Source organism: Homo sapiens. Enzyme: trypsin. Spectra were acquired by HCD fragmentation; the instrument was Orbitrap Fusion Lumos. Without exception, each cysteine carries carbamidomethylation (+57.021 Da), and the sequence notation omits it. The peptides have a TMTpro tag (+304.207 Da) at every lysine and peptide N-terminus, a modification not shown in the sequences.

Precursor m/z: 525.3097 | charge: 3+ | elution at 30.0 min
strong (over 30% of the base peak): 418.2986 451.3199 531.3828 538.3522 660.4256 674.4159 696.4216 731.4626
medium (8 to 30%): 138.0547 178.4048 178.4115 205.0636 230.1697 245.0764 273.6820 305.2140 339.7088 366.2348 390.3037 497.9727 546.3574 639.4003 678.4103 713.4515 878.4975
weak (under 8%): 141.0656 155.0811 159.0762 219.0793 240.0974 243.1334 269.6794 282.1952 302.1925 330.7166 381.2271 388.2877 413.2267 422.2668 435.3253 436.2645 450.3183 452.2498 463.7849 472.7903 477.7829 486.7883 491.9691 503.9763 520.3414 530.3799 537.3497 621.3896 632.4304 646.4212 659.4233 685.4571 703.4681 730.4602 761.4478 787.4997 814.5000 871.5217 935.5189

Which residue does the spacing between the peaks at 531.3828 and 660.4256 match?
Peak-to-peak difference 129.0428; matches glutamate (E), residue mass 129.0426.

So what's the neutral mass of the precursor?
Taking the proton mass 1.00728 off the m/z and then multiplying by 3 gives 1572.907 Da.

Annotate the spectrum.
451.3199: y1 +K | 538.3522: y2 +S | 269.6794: y2^2 | 639.4003: y3 +T | 696.4216: y4 +G | 418.2986: b1 +L | 531.3828: b2 +L | 660.4256: b3 +E | 731.4626: b4 +A | 878.4975: b5 +M[Oxidation] | 935.5189: b6 +G | 520.3414: y2-18 | 621.3896: y3-18 | 678.4103: y4-18 | 339.7088: y4-18^2 | 413.2267: y5-18^2 | 713.4515: b4-18 | 814.5000: b5-64 | 871.5217: b6-64 | 390.3037: a1 | 632.4304: a3 | 703.4681: a4 | 503.9763: prec-64^3 | 141.0656: int GT-18 | 159.0762: int GT | 205.0636: int M[Oxidation]G | 219.0793: int AM[Oxidation] | 243.1334: int LE | 305.2140: whole tag

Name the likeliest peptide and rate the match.
LLEAM[Oxidation]GTSK
P(correct): 0.99

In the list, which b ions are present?
b1, b2, b3, b4, b5 and b6.

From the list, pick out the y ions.
y1, y2, y3 and y4.

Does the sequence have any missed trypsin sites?
No missed cleavages.

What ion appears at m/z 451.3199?
The ion at m/z 451.3199 is y1, corresponding to the last residue (K), charge 1+.